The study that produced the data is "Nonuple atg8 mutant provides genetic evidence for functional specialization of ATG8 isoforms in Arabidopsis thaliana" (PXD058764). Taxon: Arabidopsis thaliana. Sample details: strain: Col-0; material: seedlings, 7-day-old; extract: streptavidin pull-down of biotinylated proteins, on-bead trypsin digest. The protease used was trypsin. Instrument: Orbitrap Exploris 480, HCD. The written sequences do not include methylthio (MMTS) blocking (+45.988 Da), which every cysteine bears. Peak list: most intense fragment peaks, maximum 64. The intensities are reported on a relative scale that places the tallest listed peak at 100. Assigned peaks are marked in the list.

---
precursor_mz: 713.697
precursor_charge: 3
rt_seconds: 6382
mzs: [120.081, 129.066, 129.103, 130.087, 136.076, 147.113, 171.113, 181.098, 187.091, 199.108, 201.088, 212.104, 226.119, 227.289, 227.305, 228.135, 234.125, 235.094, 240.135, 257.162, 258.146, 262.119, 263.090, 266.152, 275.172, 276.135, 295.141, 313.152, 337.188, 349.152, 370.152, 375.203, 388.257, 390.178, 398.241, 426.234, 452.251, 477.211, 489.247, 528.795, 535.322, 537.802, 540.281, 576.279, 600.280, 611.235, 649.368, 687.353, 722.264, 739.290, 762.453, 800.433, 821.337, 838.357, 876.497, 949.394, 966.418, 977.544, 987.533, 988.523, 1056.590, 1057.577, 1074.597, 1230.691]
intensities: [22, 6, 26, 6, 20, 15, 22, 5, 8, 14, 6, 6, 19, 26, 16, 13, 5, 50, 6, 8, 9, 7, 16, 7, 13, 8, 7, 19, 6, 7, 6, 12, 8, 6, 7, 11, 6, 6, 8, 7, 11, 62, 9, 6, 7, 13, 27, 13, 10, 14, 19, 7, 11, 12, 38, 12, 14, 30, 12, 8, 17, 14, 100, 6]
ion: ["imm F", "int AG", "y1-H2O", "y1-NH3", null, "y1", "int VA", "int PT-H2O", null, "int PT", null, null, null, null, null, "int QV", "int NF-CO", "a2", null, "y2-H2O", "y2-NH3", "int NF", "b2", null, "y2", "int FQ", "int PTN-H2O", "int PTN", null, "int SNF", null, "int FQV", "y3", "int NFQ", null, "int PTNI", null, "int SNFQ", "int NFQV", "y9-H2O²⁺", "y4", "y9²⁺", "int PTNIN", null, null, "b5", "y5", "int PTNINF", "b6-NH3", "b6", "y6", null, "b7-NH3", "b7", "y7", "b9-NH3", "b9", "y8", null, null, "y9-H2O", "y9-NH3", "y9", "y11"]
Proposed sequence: CLSNFQVAGVPTNINFLQK
Confidence: 0.99
Modifications: only the fixed ones | Calculated monoisotopic mass: 2138.0653 Da | Bond coverage: 15 of 18 | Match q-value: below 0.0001 | Observed mass: 2138.069 Da | Specificity: one end was not made by the enzyme | Order not fixed by the main ion series: C1-L2, S3-F5